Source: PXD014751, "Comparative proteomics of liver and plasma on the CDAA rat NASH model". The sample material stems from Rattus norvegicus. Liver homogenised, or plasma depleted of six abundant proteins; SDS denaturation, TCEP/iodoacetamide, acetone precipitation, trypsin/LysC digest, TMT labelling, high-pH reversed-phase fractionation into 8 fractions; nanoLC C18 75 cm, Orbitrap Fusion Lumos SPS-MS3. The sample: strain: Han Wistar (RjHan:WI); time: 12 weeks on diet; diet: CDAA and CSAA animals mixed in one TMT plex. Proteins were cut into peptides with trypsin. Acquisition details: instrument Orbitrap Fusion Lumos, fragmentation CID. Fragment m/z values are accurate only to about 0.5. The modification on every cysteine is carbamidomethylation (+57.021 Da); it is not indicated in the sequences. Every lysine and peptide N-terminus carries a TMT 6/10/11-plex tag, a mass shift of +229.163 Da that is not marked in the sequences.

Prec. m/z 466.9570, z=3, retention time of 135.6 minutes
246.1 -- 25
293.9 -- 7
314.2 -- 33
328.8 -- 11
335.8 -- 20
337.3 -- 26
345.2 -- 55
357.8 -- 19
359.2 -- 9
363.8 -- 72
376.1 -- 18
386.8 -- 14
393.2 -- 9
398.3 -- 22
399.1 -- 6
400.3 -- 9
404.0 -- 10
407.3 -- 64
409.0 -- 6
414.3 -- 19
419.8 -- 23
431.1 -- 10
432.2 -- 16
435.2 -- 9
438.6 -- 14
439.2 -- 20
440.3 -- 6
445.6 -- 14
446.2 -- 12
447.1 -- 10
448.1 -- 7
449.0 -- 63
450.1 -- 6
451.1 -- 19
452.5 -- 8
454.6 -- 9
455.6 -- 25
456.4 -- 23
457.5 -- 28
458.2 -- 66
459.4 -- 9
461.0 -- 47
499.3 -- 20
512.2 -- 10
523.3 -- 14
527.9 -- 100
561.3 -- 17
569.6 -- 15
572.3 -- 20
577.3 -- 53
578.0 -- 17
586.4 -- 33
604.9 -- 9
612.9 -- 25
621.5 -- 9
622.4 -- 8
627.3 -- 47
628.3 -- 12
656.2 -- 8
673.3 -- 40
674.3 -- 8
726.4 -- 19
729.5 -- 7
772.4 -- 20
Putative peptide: AVVQVSQIVAR - 0.99
Chemical formula: C59[13C]4H112N17[15N]O17 | Calculated monoisotopic mass: 1397.8557 Da | Precursor error: -4.7 ppm | Matched intensity: 55%
Explained peaks: y2 = 246.1, y5++ = 293.9, y6++ = 337.3, y3 = 345.2, b5++ = 363.8, y7++ = 386.8, b2 = 400.3, b6++ = 407.3, y4 = 458.2, y4 isotope = 459.4, precursor-H2O+++ = 461.0, b3 = 499.3, b8++ = 527.9, b9++ = 577.3, y5 = 586.4, b10++ = 612.9, b4 = 627.3, b4 isotope = 628.3, y6-NH3 = 656.2, y6 = 673.3, y6 isotope = 674.3, b5 = 726.4, y7 = 772.4